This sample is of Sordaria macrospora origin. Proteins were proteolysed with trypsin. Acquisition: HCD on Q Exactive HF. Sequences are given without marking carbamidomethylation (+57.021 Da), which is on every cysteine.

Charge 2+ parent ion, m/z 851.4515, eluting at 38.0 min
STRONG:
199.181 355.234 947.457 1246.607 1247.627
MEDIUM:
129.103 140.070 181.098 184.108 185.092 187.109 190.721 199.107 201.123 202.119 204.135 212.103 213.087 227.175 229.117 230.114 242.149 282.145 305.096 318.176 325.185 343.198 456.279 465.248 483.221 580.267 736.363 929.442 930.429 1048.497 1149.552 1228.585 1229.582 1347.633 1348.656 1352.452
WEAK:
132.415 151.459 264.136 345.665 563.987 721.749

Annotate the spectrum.
1246.607 is y12; 947.457 is y9; 199.181 is a2; 355.234 is b3; 230.114 is QT internal; 227.175 is b2; 212.103 is PN internal; 465.248 is y4; 930.429 is y9-NH3; 1229.582 is y12-NH3; 456.279 is b4; 242.149 is LQ internal; 1048.497 is y10; 318.176 is y3; 184.108 is PN-CO internal; 202.119 is QT-CO internal; 1149.552 is y11; 580.267 is y5; 343.198 is LQT internal; 325.185 is LQT-H2O internal; 129.103 is y1-H2O; 1228.585 is y12-H2O; 736.363 is y7; 204.135 is y2; 929.442 is y9-H2O; 181.098 is TP-H2O internal; 187.109 is y2-NH3; 199.107 is TP internal; 483.221 is PNGVD internal

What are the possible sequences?
ILQTPTTPNGVDFNGK
Assignment confidence: firm

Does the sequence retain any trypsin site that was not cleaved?
No missed sites.

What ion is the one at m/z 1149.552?
The ion at m/z 1149.552 is y11, corresponding to the last 11 residues (TTPNGVDFNGK), charge 1+.

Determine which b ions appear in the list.
b2, b3 and b4.